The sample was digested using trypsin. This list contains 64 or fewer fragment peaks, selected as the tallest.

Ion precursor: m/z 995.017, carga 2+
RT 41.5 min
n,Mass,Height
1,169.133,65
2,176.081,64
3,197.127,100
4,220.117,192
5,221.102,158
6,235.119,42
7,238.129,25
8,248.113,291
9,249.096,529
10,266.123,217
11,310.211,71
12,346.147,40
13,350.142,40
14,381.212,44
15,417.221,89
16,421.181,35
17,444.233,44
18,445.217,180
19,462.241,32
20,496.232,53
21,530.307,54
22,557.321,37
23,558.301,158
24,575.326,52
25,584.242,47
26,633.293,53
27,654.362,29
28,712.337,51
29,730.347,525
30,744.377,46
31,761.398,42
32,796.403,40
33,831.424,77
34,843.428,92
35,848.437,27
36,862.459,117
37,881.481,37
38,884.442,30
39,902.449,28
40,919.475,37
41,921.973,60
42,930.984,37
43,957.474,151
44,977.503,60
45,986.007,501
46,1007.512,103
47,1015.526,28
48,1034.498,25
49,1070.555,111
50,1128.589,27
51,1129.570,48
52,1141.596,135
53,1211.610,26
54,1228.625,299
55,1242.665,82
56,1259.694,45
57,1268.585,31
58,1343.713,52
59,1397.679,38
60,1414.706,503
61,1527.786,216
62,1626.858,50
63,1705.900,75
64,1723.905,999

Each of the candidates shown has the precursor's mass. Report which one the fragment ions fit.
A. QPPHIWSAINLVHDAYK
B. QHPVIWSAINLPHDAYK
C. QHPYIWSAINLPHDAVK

The answer is B. The number of matched b and y ions is 5 for A, 23 for B and 6 for C.

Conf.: 99%
Fragment matches:
m/z 381.212: y3+
m/z 496.232: y4+
m/z 633.293: y5+
m/z 730.347: y6+
m/z 843.428: y7+
m/z 957.474: y8+
m/z 1070.555: y9+
m/z 1141.596: y10+
m/z 1228.625: y11+
m/z 1414.706: y12+
m/z 1527.786: y13+
m/z 1626.858: y14+
m/z 1723.905: y15+
m/z 862.459: y15++
m/z 930.984: y16++
m/z 266.123: b2+
m/z 462.241: b4+
m/z 575.326: b5+
m/z 761.398: b6+
m/z 848.437: b7+
m/z 919.475: b8+
m/z 1259.694: b11+
m/z 921.973: b16++
m/z 712.337: y6-H2O+
m/z 1211.610: y11-NH3+
m/z 1397.679: y12-NH3+
m/z 1705.900: y15-H2O+
m/z 248.113: b2-H2O+
m/z 249.096: b2-NH3+
m/z 346.147: b3-NH3+
m/z 444.233: b4-H2O+
m/z 445.217: b4-NH3+
m/z 557.321: b5-H2O+
m/z 558.301: b5-NH3+
m/z 744.377: b6-NH3+
m/z 902.449: b8-NH3+
m/z 1015.526: b9-NH3+
m/z 1128.589: b10-H2O+
m/z 1129.570: b10-NH3+
m/z 1242.665: b11-NH3+
m/z 796.403: b14-NH3++
m/z 238.129: a2+
m/z 986.007: precursor-H2O++
m/z 169.133: PV-CO internal
m/z 197.127: PV internal
m/z 235.119: HP internal
m/z 310.211: PVI internal
m/z 350.142: PHD internal
m/z 421.181: PHDA internal
m/z 584.242: PHDAY internal